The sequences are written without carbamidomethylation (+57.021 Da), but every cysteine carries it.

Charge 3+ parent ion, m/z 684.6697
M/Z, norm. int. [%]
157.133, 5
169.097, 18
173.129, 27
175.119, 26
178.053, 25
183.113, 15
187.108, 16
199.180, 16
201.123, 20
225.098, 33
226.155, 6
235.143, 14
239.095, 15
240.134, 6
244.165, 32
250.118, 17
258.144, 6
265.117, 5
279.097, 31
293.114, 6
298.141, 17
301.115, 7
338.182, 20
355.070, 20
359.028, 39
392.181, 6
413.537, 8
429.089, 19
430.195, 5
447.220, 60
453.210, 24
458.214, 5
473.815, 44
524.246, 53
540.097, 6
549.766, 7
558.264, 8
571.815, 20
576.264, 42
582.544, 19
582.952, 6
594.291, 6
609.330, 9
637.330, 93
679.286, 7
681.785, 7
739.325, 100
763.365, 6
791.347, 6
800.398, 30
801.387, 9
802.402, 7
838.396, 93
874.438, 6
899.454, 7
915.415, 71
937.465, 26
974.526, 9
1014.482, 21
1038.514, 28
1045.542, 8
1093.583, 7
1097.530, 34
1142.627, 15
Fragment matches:
y4 447.22
y5 576.26
y6 739.33
y7 838.40
y8 937.47
y9 1038.51
b2 225.10
b3 338.18
b4 453.21
b5 524.25
b6 637.33
b7 800.40
b8 915.42
b8(2+) 458.21
b9 1014.48
b10(2+) 558.26
y2-H2O 258.14
y4-NH3 430.20
b10-H2O 1097.53
VT-CO internal 173.13
VT-H2O internal 183.11
VT internal 201.12
YE-CO internal 265.12
YD internal 279.10
YE internal 293.11
EGN internal 301.12
IYD internal 392.18
Putative peptide: SHLDAIYDVTVVYEGNEK
Confidence: firm
Modifications: none
Elemental formula: C91H138N22O32
Precursor mass error: +1.2 ppm
Matched intensity: 63%
Backbone bonds with an ion: 13 of 17
From protein: 1-acyl-sn-glycerol-3-phosphate acyltransferase epsilon (Agpat5, Q9D1E8)
Residues: 220-237
Measured neutral mass: 2050.987 Da

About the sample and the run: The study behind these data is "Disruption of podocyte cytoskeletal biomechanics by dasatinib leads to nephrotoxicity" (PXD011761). The sample analysed here came from Mus musculus. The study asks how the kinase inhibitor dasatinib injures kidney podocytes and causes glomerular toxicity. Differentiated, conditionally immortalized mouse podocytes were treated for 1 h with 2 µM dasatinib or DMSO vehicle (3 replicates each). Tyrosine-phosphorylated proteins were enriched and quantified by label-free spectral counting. Sample conditions: strain: conditionally immortalized mouse podocyte line; material: differentiated podocytes (cultured cells); treatment: dasatinib; dose: 2 µM; time: 1 h treatment; extract: phosphotyrosine immunoprecipitation, in-gel trypsin digest. The sample was digested using trypsin. Instrument: Q Exactive.